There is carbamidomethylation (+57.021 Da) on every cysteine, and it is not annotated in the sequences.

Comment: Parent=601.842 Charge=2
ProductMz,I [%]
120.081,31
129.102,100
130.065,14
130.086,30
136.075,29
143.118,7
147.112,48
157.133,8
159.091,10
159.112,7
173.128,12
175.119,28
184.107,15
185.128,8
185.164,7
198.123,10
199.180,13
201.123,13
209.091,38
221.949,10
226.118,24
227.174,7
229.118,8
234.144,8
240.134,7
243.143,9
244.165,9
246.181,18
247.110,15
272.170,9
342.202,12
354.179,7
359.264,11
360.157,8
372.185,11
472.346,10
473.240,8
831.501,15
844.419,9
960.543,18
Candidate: NKEMLDILVK
Certainty: 99%
PTMs: none
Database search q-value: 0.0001
From protein: Rho GTPase-activating protein 10 (Arhgap10, Q6Y5D8)
Observed mass: 1201.669 Da
Order not shown by the fragments: N1-K2, M4-D6
Matched peaks: 129.102 is y(1)-18 | 147.112 is y(1) | 130.086 is y(1)-17 | 226.118 is b(2)-17 | 960.543 is y(8) | 246.181 is y(2) | 831.501 is y(7) | 342.202 is LDI internal | 359.264 is y(3) | 372.185 is b(3) | 472.346 is y(4) | 844.419 is b(7) | 243.143 is b(2) | 473.240 is MLDI internal | 360.157 is MLD internal | 354.179 is b(3)-18

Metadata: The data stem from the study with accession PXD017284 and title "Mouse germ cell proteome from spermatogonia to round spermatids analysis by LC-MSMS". Sample organism: Mus musculus. Sample details: material: male germ cells; fraction: fraction 3. Cleavage enzyme: trypsin. Instrument and fragmentation method: Q Exactive HF, HCD.